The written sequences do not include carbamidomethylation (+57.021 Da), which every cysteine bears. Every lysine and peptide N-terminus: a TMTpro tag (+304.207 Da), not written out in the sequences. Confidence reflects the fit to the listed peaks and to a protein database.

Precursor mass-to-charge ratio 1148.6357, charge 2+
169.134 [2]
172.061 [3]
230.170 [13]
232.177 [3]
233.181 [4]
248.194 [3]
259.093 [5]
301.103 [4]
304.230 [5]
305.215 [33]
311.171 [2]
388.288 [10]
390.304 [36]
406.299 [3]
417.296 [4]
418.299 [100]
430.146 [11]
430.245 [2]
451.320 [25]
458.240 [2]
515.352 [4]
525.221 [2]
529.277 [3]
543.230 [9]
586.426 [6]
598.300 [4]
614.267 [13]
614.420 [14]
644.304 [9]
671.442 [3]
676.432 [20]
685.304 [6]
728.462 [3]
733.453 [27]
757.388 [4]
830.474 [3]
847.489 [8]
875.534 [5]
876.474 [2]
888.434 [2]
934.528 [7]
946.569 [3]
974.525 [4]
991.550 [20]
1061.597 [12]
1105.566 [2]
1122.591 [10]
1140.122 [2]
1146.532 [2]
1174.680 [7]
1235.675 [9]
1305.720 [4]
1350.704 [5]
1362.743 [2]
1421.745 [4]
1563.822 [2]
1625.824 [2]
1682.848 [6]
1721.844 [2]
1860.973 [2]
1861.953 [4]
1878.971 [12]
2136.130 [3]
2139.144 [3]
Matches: {"LPVGGFADLMGSNGPQK": "firm, 99%"}
Modified residues: only the fixed ones
Precursor mass error: +1.1 ppm
Matched intensity: 76%
Backbone bonds with an ion: 15 of 16
Observed mass: 2295.257 Da
Residues the ladder does not order: P15-Q16
Peak labels: 451.320 is y1 | 676.432 is y3 | 733.453 is y4 | 847.489 is y5 | 934.528 is y6 | 991.550 is y7 | 1122.591 is y8 | 1235.675 is y9 | 1350.704 is y10 | 1421.745 is y11 | 1625.824 is y13 | 1682.848 is y14 | 1878.971 is y16 | 418.299 is b1 | 515.352 is b2 | 614.420 is b3 | 671.442 is b4 | 728.462 is b5 | 875.534 is b6 | 946.569 is b7 | 1061.597 is b8 | 1174.680 is b9 | 1305.720 is b10 | 1362.743 is b11 | 1563.822 is b13 | 830.474 is y5-NH3 | 974.525 is y7-NH3 | 1105.566 is y8-NH3 | 1860.973 is y16-H2O | 1861.953 is y16-NH3 | 390.304 is a1 | 586.426 is a3 | 1140.122 is p-NH3++ | 311.171 is internal PVGG | 458.240 is internal PVGGF | 529.277 is internal PVGGFA | 305.215 is cleaved tag

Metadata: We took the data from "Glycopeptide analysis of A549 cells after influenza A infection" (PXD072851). Sample details: organism: Homo sapiens; influenza A virus; strain: A549; material: cells; fraction: F14. Enzyme: trypsin. Fragmentation mode: HCD.